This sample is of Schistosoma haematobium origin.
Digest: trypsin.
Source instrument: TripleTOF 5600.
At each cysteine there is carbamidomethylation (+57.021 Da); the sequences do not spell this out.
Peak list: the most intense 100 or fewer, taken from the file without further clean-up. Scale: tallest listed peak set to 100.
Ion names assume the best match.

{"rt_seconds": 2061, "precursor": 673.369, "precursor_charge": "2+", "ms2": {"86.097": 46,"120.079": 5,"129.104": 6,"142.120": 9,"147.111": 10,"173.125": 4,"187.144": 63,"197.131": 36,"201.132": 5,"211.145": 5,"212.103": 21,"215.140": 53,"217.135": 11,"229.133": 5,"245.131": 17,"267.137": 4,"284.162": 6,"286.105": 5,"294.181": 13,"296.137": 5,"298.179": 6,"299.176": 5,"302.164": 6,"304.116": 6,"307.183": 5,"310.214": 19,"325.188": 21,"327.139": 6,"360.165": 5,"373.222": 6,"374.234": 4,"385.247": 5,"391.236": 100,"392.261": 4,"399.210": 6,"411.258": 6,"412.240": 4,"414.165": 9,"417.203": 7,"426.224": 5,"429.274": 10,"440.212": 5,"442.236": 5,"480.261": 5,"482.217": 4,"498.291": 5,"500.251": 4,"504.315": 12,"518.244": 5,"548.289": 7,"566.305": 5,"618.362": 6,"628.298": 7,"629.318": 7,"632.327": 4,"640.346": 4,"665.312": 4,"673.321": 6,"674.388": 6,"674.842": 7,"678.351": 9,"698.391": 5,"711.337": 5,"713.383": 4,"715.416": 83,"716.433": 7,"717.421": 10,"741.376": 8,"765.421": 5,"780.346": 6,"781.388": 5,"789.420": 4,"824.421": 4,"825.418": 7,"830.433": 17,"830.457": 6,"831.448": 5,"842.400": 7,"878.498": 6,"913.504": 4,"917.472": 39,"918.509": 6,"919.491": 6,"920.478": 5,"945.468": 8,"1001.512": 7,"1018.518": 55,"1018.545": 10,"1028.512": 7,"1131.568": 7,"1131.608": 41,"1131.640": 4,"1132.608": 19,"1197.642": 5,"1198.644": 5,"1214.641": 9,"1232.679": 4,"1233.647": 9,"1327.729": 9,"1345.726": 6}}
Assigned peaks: 86.10 is immonium L/I; 120.08 is immonium F; 147.11 is y1+; 187.14 is a2+; 197.13 is b2-H2O+; 211.15 is int LP; 212.10 is int PN; 215.14 is b2+; 286.11 is int TSD-H2O; 294.18 is y2+; 304.12 is int TSD; 310.21 is b3-H2O+; 325.19 is int PNL; 373.22 is y3-H2O+; 391.24 is y3+; 411.26 is b4-H2O+; 414.17 is int SDPN; 429.27 is b4+; 440.21 is int DPNL; 498.29 is b5-H2O+; 504.32 is y4+; 566.31 is y10++; 618.36 is y5+; 698.39 is y6-NH3+; 715.42 is y6+; 824.42 is b8-H2O+; 830.43 is y7+; 917.47 is y8+; 1001.51 is y9-NH3+; 1018.52 is y9+; 1131.61 is y10+; 1132.61 is y10+ iso1; 1214.64 is y11-H2O+; 1345.73 is p+
Hits:
1. ITLTSDPNLPFK (confidence 0.99)
Mods: none
Molecular formula: C62H100N14O19
Intensity explained: 65%
Backbone bonds with an ion: 10 of 11
Source protein: Ubiquitin-fold modifier 1 (MS3_05038, A0A094ZRG2)
Residues the ladder does not order: I1-T2